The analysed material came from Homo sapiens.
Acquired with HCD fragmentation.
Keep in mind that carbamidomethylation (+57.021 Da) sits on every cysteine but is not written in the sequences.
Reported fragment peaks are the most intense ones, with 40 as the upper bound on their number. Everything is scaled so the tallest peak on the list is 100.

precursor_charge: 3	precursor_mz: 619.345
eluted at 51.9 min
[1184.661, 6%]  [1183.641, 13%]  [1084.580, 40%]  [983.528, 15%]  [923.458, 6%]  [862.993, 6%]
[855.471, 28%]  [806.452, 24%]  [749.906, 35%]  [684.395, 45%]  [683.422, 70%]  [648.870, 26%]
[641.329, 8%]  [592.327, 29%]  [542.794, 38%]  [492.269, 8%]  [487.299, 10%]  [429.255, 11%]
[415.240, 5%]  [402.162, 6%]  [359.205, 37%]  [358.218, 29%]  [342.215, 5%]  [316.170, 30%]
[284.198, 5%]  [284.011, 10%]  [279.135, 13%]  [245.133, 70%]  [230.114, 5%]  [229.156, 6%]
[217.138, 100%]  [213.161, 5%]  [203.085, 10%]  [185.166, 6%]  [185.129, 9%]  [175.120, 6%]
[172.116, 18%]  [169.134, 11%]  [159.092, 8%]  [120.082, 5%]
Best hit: MLLMALVTQGDPVKPSR
Confidence: very strong, 99%
Modifications: none
Formula: C81H142N22O23S2
Share of listed intensity explained: 89%
Bonds covered: 13 of 16
Order not fixed by the main ion series: G10-D11, P12-V13, P15-S16
What each peak is: 217.138 a2 | 245.133 b2 | 683.422 y6 | 684.395 y13++ | 1084.580 y10 | 542.794 y10++ | 359.205 y3 | 749.906 y14++ | 316.170 int(LMA) | 358.218 b3 | 592.327 y11++ | 855.471 y8 | 648.870 y12++ | 806.452 y15++ | 983.528 y9 | 1183.641 y11 | 429.255 int(LLMA) | 203.085 int(MA) | 487.299 y4 | 185.129 int(AL) | 492.269 y9++ | 402.162 int(TQGD) | 185.166 int(LV-CO) | 175.120 y1 | 862.993 y16++ | 284.198 int(ALV) | 415.240 int(MALV) | 342.215 y6++ | 213.161 int(LV) | 230.114 int(TQ)